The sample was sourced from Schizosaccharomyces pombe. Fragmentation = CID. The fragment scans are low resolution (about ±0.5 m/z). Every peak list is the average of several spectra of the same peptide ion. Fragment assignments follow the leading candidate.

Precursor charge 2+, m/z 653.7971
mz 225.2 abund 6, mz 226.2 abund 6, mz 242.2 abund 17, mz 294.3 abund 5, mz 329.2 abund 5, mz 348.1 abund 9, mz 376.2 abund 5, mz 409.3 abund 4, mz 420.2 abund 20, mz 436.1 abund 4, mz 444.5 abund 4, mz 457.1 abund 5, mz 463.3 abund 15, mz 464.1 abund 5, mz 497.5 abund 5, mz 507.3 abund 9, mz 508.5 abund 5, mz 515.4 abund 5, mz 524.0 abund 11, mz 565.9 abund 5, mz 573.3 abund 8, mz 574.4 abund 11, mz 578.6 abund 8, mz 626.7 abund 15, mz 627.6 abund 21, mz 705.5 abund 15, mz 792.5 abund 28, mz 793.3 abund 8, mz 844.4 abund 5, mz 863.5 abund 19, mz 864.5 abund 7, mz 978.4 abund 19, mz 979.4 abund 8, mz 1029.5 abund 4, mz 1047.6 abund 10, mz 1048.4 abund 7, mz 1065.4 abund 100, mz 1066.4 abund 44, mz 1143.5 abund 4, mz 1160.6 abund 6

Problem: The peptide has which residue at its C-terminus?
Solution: K (lysine).

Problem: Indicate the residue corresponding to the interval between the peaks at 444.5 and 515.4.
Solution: Measured gap 70.9 versus residue mass 71.0: a match to alanine (A).

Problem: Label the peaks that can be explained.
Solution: {"y3": 376.2, "y4": 463.3, "y6": 705.5, "y7": 792.5, "y8": 863.5, "y9": 978.4, "y10": 1065.4, "b2": 242.2, "b3": 329.2, "b4": 444.5, "b5": 515.4, "b8": 844.4, "b11": 1160.6, "y5-H2O": 573.3, "y10-H2O": 1047.6, "b2-NH3": 225.2, "b5-H2O": 497.5, "b11-NH3": 1143.5, "y5-NH3 or a6": 574.4, "y4 M+1": 464.1, "y8 M+1": 864.5, "y9 M+1": 979.4, "y10-H2O M+1": 1048.4, "y10 M+1": 1066.4}

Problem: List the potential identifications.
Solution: LQSDASNQSNDK
Confidence: 0.99
Alternatives: none

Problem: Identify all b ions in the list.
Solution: b2, b3, b4, b5, b8 and b11.

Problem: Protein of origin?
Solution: CDP-diacylglycerol--serine O-phosphatidyltransferase (pps1, O94584), residues 12 to 23.

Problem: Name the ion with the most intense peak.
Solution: The peak at m/z 1065.4 is y10: the last 10 residues (SDASNQSNDK), charge 1+.